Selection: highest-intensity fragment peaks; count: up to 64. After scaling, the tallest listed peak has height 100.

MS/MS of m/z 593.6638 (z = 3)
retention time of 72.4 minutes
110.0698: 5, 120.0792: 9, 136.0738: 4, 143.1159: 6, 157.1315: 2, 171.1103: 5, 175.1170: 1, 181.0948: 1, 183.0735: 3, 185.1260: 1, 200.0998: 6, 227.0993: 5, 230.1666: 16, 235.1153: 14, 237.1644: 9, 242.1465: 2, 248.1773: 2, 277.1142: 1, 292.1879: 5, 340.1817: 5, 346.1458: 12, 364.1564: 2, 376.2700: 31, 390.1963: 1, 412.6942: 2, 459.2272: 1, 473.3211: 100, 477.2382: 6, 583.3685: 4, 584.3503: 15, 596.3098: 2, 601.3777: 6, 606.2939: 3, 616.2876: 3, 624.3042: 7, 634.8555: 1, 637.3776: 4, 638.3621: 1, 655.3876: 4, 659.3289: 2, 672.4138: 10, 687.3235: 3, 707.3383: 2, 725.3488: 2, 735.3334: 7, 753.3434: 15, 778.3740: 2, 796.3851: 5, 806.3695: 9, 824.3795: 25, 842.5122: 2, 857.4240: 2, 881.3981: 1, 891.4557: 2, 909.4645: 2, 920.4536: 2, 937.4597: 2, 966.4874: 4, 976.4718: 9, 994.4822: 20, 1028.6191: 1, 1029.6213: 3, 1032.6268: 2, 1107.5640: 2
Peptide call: HPELFEALGIAQPK[TMT6plex]
How sure: 0.99
PTMs: a TMT 6/10/11-plex tag on K14
Elemental formula: C80[13C]4H132N19[15N]O22
Matched intensity: 91%
Cleavages seen: 12 of 13
Precursor neutral mass: 1777.970 Da
Order not fixed by the main ion series: H1-P2
Ions assigned:
mz,ion
110.07,imm H
120.08,imm F
143.12,int(LG-CO)
157.13,int(AL-CO)
171.11,int(LG)
185.13,int(AL)
200.10,int(AQ)
227.10,int(PE)
230.17,whole tag
235.12,b(2)
237.16,y(2) 2+
242.15,int(ALG)
277.11,int(FE)
340.18,int(PEL)
346.15,b(3)-H2O
364.16,b(3)
376.27,y(1)
390.20,int(ELF)
412.69,b(7) 2+
459.23,b(4)-H2O
473.32,y(2)
477.24,b(4)
583.37,y(3)-H2O
584.35,y(3)-NH3
596.31,a(5)
601.38,y(3)
606.29,b(5)-H2O
616.29,int(PELFE)
624.30,b(5)
655.39,y(4)-NH3
672.41,y(4)
687.32,int(PELFEA)
725.35,a(6)
735.33,b(6)-H2O
753.34,b(6)
796.39,a(7)
806.37,b(7)-H2O
824.38,b(7)
842.51,y(6)
909.46,a(8)
937.46,b(8)
966.49,a(9)
976.47,b(9)-H2O
994.48,b(9)
1107.56,b(10)

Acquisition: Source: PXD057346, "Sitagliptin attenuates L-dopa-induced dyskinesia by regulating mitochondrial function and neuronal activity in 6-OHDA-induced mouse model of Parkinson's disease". Taxonomy: Mus musculus. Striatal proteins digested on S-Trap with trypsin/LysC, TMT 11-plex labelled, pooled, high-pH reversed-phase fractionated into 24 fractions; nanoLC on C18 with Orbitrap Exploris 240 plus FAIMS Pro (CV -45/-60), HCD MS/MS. Recorded for this sample: run type: fraction series; material: striatum; mixed conditions: vehicle + L-dopa and sitagliptin + L-dopa; fraction: fraction 09. Digestion of the proteins employed trypsin. Setup: Orbitrap Exploris 240, HCD.